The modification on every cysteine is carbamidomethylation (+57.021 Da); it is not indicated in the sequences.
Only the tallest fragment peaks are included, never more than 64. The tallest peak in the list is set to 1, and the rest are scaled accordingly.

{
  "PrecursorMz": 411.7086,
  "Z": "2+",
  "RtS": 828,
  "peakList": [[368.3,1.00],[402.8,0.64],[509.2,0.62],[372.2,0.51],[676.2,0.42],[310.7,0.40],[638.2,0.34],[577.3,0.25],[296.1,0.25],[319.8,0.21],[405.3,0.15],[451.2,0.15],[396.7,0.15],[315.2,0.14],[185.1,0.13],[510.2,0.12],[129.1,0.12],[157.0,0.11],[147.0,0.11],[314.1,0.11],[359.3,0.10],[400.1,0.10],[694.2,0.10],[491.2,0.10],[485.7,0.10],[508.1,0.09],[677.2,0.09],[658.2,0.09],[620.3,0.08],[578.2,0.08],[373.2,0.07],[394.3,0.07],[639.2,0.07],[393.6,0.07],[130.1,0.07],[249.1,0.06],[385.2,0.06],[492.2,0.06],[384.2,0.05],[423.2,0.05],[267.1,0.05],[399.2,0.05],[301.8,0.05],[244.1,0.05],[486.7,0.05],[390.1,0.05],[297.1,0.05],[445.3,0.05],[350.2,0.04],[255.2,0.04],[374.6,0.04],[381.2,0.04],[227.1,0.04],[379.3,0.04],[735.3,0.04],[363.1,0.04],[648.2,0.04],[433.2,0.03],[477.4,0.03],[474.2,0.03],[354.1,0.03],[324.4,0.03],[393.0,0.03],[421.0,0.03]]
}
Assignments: 147.0 [y1 +K], 315.2 [y3 +PA], 372.2 [y4 +G], 509.2 [y5 +H], 638.2 [y6 +E], 319.8 [y6++], 735.3 [y7 +P], 368.3 [y7++], 185.1 [b2 +SP], 314.1 [b3 +E], 451.2 [b4 +H], 508.1 [b5 +G], 676.2 [b7 +PA], 129.1 [y1-H2O], 354.1 [y4-H2O], 491.2 [y5-H2O], 620.3 [y6-H2O], 359.3 [y7-H2O++], 296.1 [b3-H2O], 433.2 [b4-H2O], 658.2 [b7-H2O], 157.0 [a2], 423.2 [a4], 648.2 [a7], 402.8 [precursor-H2O++], 373.2 [y4 13C], 510.2 [y5 13C], 639.2 [y6 13C], 677.2 [b7 13C]
Candidates:
1. SPEHGPAK, very high
Modified residues: none
Chemical formula: C35H55N11O12
Precursor mass error: -0.6 ppm
Intensity explained: 69%
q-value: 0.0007
Neutral mass: 821.403 Da
Specificity: one end was not made by the enzyme

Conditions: Sample details: run type: standard; material: synthetic tryptic peptide pool. Instrument: Orbitrap Fusion ETD, CID. Low-resolution MS/MS; allow 0.5 m/z on fragment masses. The peptides are synthetic standards.